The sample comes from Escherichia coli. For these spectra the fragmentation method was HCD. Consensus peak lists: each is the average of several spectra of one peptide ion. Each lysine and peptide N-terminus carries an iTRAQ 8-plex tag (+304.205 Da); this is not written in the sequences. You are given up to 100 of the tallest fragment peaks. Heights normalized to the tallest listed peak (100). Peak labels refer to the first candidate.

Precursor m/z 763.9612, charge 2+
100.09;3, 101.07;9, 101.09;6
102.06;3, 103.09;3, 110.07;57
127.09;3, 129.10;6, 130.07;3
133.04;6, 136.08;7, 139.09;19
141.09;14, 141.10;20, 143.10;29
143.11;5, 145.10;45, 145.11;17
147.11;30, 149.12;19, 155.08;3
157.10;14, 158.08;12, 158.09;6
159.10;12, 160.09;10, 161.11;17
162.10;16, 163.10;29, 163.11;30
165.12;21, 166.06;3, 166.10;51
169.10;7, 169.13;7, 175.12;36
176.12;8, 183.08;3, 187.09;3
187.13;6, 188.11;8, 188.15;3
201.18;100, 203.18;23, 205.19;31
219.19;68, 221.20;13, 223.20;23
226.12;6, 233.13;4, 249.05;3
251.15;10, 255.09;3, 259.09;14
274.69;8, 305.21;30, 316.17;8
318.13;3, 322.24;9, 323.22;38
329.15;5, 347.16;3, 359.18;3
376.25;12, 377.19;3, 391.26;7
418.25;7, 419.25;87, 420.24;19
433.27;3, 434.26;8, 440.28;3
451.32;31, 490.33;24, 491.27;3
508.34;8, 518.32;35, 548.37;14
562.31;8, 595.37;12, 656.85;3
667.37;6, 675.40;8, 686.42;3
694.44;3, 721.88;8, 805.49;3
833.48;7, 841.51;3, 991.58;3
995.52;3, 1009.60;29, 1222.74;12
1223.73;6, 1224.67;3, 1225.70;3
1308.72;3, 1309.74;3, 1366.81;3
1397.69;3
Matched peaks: y1 451.32, y2 508.34, y3 595.37, y4 694.44, y5 841.51, y7 1009.60, b1 419.25, b2 518.32, b4 686.42, b5 833.48, y7-H2O 991.58, a1 391.26, a2 490.33, a5 805.49, cleaved tag 305.21
Possible sequences:
- NVPAFVSGK	almost certain, 99%
Mods: only the fixed ones; Protein match: DNA-binding protein HU-alpha (hupA, P0ACF0); Location: 75-83; Order not shown by the fragments: P3-A4